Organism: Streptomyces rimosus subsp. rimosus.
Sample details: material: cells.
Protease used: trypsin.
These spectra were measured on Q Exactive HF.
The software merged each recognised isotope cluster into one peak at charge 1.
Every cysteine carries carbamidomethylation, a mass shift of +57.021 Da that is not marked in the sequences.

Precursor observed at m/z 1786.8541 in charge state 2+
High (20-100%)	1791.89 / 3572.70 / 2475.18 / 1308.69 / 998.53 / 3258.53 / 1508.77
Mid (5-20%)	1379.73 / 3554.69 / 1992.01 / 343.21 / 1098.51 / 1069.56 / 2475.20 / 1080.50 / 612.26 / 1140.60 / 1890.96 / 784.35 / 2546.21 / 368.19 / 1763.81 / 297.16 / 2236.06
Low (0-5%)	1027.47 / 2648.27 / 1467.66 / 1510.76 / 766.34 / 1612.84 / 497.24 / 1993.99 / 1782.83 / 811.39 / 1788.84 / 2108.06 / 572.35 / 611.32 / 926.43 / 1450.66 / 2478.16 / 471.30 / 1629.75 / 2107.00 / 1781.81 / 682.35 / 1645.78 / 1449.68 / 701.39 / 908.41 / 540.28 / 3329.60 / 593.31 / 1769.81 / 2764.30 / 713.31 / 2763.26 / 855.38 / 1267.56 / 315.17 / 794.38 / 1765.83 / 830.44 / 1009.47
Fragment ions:
343.21 y3
471.30 y4
572.35 y5
701.39 y6
830.44 y7
998.53 y9
1069.56 y10
1140.60 y11
1308.69 y13
1379.73 y14
1508.77 y15
1791.89 y18
1890.96 y19
1992.01 y20
2107.00 y21
2236.06 y22
2475.20 y25
2546.21 y26
3258.53 y33
1629.75 y33^2+
3329.60 y34
315.17 b4
540.28 b6
611.32 b7
682.35 b8
811.39 b9
926.43 b10
1027.47 b11
1098.51 b12
1781.81 b19
297.16 b4-H2O
593.31 b7-H2O
794.38 b9-NH3
908.41 b10-H2O
1009.47 b11-H2O
1080.50 b12-H2O
1763.81 b19-H2O
3572.70 prec
368.19 internal AAPQ
497.24 internal PQAAE
612.26 internal PQAAED
Plausible peptides:
1. TAAAPQAAEDTAPAAEDTVPADEAPAAAPAEETKPAR: 99%
Modified residues: none
Intensity explained: 81%
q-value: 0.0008
From protein: Ribonuclease E (rne, A0ABY3Z6B9)
Organism: Streptomyces rimosus
Neutral mass: 3571.694 Da
Stretches of unproven order: T1-A3, P5-Q6, P13-A15, P20-D22, P25-A26, P29-A30, P35-R37